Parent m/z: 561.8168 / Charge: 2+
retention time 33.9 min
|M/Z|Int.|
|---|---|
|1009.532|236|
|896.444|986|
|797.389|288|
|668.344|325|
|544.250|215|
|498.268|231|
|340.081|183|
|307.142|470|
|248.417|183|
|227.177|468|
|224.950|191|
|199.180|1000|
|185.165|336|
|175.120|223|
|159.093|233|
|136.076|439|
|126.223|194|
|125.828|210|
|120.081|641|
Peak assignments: {"307.142": "y2", "668.344": "y5", "797.389": "y6", "896.444": "y7", "1009.532": "y8", "227.177": "b2", "199.180": "a2", "120.081": "immonium F"}
Shortlist:
1. ILVETFLC(cam)K - high, 99%
Modified residues: carbamidomethylation on C8; Mass error: +3.2 ppm; Cleavages seen: 5 of 8; Measured neutral mass: 1121.619 Da

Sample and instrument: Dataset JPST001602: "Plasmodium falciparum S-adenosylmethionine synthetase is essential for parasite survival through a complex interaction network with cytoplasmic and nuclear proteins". Recorded for this sample: organism: Plasmodium falciparum; strain: NF54; extract: streptavidin pull-down of biotinylated proteins; method: nanoLC-MS/MS Orbitrap Exploris 480 DDA positive mode. Protein digestion was performed with trypsin. Precursors were fragmented using HCD.